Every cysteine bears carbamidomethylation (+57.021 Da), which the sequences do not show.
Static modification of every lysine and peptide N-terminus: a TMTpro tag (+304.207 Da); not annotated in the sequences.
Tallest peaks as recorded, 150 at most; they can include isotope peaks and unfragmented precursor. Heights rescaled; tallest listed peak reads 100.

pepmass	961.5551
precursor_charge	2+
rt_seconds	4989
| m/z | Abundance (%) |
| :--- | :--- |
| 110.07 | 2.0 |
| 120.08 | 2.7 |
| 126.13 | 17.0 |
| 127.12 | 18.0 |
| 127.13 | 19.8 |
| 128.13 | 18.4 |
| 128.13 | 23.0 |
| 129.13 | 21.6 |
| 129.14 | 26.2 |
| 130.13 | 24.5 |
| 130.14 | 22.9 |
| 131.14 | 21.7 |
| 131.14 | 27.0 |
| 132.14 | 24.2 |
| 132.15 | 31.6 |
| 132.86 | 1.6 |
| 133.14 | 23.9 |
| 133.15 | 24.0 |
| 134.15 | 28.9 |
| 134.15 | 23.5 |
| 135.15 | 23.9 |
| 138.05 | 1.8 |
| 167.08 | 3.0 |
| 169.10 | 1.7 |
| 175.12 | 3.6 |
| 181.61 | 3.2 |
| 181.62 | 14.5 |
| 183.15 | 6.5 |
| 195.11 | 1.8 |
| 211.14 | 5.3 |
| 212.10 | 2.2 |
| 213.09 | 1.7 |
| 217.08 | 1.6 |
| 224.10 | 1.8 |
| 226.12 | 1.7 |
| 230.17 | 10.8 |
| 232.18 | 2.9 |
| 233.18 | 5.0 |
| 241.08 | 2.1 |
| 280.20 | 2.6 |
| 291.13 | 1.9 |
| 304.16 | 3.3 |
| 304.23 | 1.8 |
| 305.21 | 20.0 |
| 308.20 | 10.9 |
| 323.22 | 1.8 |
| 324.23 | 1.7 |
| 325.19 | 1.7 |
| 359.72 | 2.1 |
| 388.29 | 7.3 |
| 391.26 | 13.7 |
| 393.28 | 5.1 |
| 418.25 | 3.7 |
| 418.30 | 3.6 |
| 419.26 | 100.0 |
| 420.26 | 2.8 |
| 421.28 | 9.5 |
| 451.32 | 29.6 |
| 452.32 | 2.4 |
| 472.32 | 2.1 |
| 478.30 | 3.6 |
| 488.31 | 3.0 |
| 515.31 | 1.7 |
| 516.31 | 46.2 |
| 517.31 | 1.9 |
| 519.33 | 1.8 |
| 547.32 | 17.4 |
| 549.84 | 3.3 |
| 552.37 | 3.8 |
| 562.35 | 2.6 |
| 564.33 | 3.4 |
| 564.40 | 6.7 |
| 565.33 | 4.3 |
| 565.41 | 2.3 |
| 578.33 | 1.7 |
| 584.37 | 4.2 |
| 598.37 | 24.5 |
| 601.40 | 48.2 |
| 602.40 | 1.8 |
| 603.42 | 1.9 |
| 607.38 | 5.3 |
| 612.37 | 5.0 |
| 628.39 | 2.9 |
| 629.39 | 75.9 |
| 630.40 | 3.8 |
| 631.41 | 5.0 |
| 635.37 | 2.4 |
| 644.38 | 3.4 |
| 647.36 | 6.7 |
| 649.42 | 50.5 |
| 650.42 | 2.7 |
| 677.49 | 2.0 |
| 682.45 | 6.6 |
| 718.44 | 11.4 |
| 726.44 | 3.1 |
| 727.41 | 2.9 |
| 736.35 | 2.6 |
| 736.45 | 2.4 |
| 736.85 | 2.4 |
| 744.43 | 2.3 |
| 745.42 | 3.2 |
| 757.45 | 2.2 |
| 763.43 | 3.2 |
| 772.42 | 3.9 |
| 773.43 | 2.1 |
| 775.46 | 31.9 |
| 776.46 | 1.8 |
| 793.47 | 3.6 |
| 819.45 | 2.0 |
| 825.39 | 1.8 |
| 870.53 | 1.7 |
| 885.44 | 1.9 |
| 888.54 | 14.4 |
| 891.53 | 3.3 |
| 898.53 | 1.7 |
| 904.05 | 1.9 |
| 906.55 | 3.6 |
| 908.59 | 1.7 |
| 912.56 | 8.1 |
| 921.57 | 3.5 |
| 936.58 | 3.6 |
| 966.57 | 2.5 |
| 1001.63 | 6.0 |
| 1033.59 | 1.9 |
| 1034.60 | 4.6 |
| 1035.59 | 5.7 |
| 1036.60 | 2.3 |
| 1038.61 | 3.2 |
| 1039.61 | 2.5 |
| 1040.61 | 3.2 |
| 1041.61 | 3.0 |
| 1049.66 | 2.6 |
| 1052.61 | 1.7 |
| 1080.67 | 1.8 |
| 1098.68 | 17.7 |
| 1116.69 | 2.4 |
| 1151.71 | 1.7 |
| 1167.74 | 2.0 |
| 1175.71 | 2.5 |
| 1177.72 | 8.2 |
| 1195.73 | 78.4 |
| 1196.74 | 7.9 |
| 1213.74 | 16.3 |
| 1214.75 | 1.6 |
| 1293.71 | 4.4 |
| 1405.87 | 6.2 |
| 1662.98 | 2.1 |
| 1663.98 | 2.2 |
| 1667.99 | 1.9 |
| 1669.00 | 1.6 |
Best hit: NPLPPILGS[+79.9663]PTK
Confidence: confident
Calculated monoisotopic mass: 1921.0935 Da
Precursor error: +1.1 ppm
Matched intensity: 79%
Source protein: Serine/threonine-protein kinase ULK1 (ULK1, O75385)
Taxon: Homo sapiens
Precursor neutral mass: 1921.096 Da
Stretches of unproven order: P5-I6, G8-S9
Ions assigned:
126.13  reporter ion
127.12  reporter ion
127.13  reporter ion
128.13  reporter ion
128.13  reporter ion
129.13  reporter ion
129.14  reporter ion
130.13  reporter ion
130.14  reporter ion
131.14  reporter ion
131.14  reporter ion
132.14  reporter ion
132.15  reporter ion
133.14  reporter ion
133.15  reporter ion
134.15  reporter ion
134.15  reporter ion
135.15  reporter ion
183.15  internal-PL-CO
195.11  internal-PP
211.14  internal-PL
305.21  cleaved tag
308.20  internal-PLP
324.23  internal-PIL
391.26  a1
419.26  b1
420.26  b1+i
421.28  internal-LPPI
451.32  y1
452.32  y1+i
478.30  internal-PPILG
488.31  a2
516.31  b2
517.31  b2+i
549.84  y8-H3PO4^2
552.37  y2
598.37  y9-H3PO4^2
601.40  a3
602.40  a3+i
612.37  b3-NH3
629.39  b3
630.40  b3+i
631.41  y3-H2O
647.36  y9^2
649.42  y3
650.42  y3+i
718.44  y4-H3PO4
726.44  b4
775.46  y5-H3PO4
776.46  y5-H3PO4+i
888.54  y6-H3PO4
908.59  a6
912.56  prec-H3PO4^2
936.58  b6
1001.63  y7-H3PO4
1049.66  b7
1098.68  y8-H3PO4
1175.71  b9-H3PO4
1195.73  y9-H3PO4
1196.74  y9-H3PO4+i
1293.71  y9
1405.87  y11-H3PO4

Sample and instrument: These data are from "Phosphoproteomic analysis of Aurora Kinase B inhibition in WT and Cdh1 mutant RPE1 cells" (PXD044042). The sample was obtained from Homo sapiens. Proteolytic enzyme: trypsin. Instrument and fragmentation method: Orbitrap Eclipse, HCD.